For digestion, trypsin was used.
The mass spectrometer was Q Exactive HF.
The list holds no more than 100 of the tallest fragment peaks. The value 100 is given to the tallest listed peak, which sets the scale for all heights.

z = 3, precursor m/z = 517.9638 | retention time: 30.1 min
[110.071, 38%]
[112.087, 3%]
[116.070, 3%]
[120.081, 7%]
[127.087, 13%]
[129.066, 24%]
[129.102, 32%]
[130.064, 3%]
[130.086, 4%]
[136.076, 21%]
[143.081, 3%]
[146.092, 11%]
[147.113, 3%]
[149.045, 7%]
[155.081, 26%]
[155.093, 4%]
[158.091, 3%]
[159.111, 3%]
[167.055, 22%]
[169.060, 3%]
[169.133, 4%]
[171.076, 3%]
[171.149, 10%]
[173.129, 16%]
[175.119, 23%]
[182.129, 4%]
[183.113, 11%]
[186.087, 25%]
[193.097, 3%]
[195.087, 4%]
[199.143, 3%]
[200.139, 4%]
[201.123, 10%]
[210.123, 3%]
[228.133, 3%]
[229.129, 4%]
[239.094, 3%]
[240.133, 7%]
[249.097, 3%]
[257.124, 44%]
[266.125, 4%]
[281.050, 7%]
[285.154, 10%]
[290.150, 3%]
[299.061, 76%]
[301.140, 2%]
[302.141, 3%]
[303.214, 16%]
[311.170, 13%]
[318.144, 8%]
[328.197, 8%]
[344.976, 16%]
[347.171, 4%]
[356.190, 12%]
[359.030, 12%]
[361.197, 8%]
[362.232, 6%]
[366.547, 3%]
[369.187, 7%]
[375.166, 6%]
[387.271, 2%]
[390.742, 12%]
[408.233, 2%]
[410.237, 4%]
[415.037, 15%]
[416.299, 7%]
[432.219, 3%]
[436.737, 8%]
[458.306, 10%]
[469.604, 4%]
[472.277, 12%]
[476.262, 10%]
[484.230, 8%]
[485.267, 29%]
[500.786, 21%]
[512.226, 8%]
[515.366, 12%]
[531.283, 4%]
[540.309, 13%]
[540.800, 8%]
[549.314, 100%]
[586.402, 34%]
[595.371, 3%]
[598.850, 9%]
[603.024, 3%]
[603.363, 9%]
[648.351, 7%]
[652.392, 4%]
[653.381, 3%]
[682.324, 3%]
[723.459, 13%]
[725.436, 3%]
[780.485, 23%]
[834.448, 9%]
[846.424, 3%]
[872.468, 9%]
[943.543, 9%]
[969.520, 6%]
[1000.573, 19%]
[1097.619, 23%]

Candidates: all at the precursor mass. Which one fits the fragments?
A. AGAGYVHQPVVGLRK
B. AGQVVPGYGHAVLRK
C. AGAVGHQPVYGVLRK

Select B (AGQVVPGYGHAVLRK). Totals of matched b and y ions: 5 for A, 19 for B and 7 for C.

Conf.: near certain, 99%
Peak annotations:
110.071: imm. H
112.087: imm. R-NH3
127.087: internal-PG-CO
129.066: b2
129.102: y1-H2O
130.086: y1-NH3
136.076: imm. Y
147.113: y1
155.081: internal-PG
158.091: internal-GQ-CO
171.149: internal-VV-CO
186.087: internal-GQ
195.087: internal-GH
199.143: internal-VV
200.139: y3-NH3(2+)
228.133: internal-QV
229.129: a3
257.124: b3
266.125: internal-GHA
285.154: internal-GQV
303.214: y2
318.144: internal-PGY
328.197: a4
356.190: b4
362.232: y6(2+)
375.166: internal-PGYG
390.742: y7(2+)
416.299: y3
472.277: y8(2+)
500.786: y9(2+)
512.226: internal-PGYGH
515.366: y4
540.800: y10-NH3(2+)
549.314: y10(2+)
586.402: y5
598.850: y11(2+)
723.459: y6
780.485: y7
943.543: y8
1000.573: y9
1097.619: y10